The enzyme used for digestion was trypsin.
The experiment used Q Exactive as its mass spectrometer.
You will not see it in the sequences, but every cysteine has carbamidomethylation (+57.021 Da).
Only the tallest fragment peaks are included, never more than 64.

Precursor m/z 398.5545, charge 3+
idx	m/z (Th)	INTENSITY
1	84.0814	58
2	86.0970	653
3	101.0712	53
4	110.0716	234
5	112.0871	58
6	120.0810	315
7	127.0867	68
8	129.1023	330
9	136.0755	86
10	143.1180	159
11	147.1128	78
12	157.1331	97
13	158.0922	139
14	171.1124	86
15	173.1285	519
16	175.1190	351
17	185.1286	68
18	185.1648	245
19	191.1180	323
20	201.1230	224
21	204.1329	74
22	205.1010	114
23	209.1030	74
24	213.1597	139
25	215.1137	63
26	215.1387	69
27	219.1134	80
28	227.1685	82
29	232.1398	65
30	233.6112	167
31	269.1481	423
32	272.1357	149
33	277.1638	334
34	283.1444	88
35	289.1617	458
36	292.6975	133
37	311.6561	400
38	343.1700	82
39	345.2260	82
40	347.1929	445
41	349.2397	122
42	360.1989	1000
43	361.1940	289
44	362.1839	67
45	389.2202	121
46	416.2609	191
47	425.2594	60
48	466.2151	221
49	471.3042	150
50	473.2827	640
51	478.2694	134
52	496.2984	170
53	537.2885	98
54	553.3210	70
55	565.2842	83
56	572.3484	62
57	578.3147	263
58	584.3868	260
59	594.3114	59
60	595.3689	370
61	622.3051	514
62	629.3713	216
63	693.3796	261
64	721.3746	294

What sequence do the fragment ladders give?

Precursor neutral mass is 1192.642 Da (m/z 398.5545, charge state 3+).

Here is the y series, read from the C-terminus and starting from water plus a proton (19.018):
y1 175.1190: +156.1012 = R
y2 232.1398: +57.0208 = G
y3 289.1617: +57.0219 = G
y4 360.1989: +71.0372 = A
y5 473.2827: +113.0838 = L/I
y6 572.3484: +99.0657 = V
y7 629.3713: +57.0229 = G
MH+ minus the last y ion: 564.28 = an open gap

b series (read from the N-terminus; start 1.007, a proton):
b2 272.1357: +271.1284 = a mass that would fit D + R
b4 466.2151: +194.0794 = a mass that would fit G + H
b5 565.2842: +99.0691 = V
b6 622.3051: +57.0209 = G
b7 721.3746: +99.0695 = V

Combined: <271.1284><194.0794>VGVLAGGR. These steps give only the mass of each gap. Read L as L or I.

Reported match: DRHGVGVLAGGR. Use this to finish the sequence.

The gap of 271.1284 is DR, calculated 271.128.
The gap of 194.0794 is HG, calculated 194.080.
The whole peptide comes to 1192.643 Da, against 1192.642 measured.

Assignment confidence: very high, 99%
Interpreted peaks:
  175.1190 y1
  232.1398 y2
  289.1617 y3
  360.1989 y4
  473.2827 y5
  572.3484 y6
  629.3713 y7
  272.1357 b2
  205.1010 b3 2+
  466.2151 b4
  233.6112 b4 2+
  565.2842 b5
  283.1444 b5 2+
  622.3051 b6
  311.6561 b6 2+
  721.3746 b7
  361.1940 b7 2+
  158.0922 y1-NH3
  215.1137 y2-NH3
  343.1700 y4-NH3
  537.2885 a5
  594.3114 a6
  693.3796 a7
  157.1331 int. LA-CO
  185.1286 int. LA
  185.1648 int. VL-CO
  213.1597 int. VL
  86.0970 Imm-L/I
  110.0716 Imm-H
  112.0871 Imm-R-NH3